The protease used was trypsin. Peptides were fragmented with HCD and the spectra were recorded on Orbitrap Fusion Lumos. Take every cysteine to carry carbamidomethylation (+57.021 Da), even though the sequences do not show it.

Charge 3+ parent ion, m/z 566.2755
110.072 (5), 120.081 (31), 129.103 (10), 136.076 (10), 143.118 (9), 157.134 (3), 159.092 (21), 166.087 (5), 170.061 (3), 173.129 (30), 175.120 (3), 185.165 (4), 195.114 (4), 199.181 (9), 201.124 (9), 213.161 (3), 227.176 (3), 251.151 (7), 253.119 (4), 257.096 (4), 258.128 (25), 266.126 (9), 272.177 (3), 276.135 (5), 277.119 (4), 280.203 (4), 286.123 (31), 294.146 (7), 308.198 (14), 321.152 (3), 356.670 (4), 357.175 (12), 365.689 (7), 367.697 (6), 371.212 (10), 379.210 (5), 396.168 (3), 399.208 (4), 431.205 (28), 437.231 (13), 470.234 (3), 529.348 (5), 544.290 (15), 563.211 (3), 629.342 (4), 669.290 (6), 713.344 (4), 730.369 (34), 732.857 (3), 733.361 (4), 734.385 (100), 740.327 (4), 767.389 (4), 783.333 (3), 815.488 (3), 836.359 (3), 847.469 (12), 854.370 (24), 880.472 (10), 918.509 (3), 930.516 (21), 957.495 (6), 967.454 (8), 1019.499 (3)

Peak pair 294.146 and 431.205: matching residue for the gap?
Gap 137.059: histidine (H), residue mass 137.059.

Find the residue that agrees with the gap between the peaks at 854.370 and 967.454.
The gap is 113.084, which matches leucine or isoleucine (L/I), residue mass 113.084.

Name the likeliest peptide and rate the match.
YKDDFAGGIWIHQF
Posterior probability: 0.99

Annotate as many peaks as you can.
166.087: y1, 294.146: y2, 431.205: y3, 544.290: y4, 730.369: y5, 365.689: y5++, 957.495: y8, 669.290: b5, 740.327: b6, 854.370: b8, 967.454: b9, 276.135: y2-H2O, 277.119: y2-NH3, 713.344: y5-NH3, 357.175: y5-NH3++, 836.359: b8-H2O, 379.210: int IHQ, 437.231: int WIH, 110.072: imm H, 120.081: imm F, 136.076: imm Y, 159.092: imm W

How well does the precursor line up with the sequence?
Using the theoretical m/z of 566.2755, one obtains an error of +0.1 ppm.

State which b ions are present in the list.
b5, b6, b8 and b9.

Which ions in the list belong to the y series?
y1, y2, y3, y4, y5 and y8.